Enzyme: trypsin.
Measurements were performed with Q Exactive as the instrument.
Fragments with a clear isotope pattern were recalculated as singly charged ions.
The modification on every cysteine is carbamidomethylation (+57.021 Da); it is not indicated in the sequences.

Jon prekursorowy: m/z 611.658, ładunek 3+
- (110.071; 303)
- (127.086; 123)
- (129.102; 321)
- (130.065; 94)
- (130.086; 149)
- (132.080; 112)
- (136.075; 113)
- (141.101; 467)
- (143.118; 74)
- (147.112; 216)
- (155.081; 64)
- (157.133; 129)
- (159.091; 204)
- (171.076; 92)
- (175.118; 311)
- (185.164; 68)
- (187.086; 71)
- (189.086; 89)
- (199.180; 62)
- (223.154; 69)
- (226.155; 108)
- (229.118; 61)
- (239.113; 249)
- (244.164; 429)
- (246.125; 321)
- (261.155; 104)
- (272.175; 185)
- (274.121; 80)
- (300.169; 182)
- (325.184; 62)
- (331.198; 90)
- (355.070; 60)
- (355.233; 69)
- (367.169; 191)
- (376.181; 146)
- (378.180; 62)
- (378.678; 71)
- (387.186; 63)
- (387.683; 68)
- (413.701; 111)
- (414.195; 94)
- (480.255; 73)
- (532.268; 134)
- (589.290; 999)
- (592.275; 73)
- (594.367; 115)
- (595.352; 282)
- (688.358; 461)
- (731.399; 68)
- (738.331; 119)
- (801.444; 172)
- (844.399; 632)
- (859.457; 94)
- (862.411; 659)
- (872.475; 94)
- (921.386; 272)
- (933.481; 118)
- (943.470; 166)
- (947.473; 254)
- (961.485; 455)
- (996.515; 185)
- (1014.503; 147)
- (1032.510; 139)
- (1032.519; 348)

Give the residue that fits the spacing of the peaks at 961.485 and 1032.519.
Delta = 71.034; match: alanine (A) (residue mass 71.037).

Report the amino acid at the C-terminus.
K, lysine.

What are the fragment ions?
y1+ +K (147.112), y2+ +P (244.164), y3+ +S (331.198), y6+ +GGS (532.268), y7+ +G (589.290), y8+ +V (688.358), y9+ +L (801.444), y10+ +A (872.475), b8+ (862.411), b9+ +V (961.485), b10+ +A (1032.519), y1-H2O+ (129.102), y1-NH3+ (130.086), y2-H2O+ (226.155), b7-H2O++ (387.186), b7-NH3++ (387.683), b8-H2O+ (844.399), b9-H2O+ (943.470), b10-H2O+ (1014.503), a9+ (933.481), internal TS-H2O (171.076), internal TS (189.086), internal HT (239.113), internal AVAL (355.233), imm. H (110.071)

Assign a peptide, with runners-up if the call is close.
1. QVHHTTSAVALVGGGSSPK, probability 0.99

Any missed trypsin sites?
No site was missed.

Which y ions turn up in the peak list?
y1, y2, y3, y6, y7, y8, y9 and y10.

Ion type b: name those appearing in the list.
b8, b9 and b10.

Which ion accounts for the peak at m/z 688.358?
Peak at m/z 688.358, assigned y8+: the last 8 residues (VGGGSSPK), charge 1+.